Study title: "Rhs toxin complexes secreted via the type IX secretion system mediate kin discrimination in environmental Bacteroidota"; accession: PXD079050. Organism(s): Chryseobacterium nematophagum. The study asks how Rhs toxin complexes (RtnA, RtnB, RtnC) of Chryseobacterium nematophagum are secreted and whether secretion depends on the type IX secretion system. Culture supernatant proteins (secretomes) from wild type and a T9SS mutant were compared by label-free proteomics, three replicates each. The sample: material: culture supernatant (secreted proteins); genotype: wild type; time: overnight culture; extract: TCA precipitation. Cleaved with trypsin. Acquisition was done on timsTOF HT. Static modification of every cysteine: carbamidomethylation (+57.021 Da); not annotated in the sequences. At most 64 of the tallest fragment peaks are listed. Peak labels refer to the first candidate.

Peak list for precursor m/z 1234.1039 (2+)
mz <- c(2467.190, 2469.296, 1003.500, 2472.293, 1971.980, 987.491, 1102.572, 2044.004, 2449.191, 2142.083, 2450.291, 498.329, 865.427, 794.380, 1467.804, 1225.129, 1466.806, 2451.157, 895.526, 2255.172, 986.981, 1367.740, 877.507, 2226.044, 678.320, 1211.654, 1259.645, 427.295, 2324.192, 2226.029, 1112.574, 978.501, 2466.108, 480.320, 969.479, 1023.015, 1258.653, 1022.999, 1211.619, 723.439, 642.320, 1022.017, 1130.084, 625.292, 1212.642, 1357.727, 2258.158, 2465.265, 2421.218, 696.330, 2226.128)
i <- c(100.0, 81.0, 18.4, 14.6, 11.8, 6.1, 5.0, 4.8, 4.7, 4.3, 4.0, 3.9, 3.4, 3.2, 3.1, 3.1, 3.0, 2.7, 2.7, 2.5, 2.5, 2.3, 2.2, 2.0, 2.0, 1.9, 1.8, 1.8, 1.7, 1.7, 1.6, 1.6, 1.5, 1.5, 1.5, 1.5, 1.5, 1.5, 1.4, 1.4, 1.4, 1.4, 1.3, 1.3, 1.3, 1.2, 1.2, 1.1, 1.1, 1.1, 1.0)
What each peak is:
- 625.292: b7-NH3
- 642.320: b7
- 696.330: b8-NH3
- 794.380: y7
- 978.501: y9
- 2226.044: y23
- 2467.190: precursor
Hits:
1. QLGGNATAGLEASMSTLAGNFDSVR: 60%
Precursor neutral mass: 2466.193 Da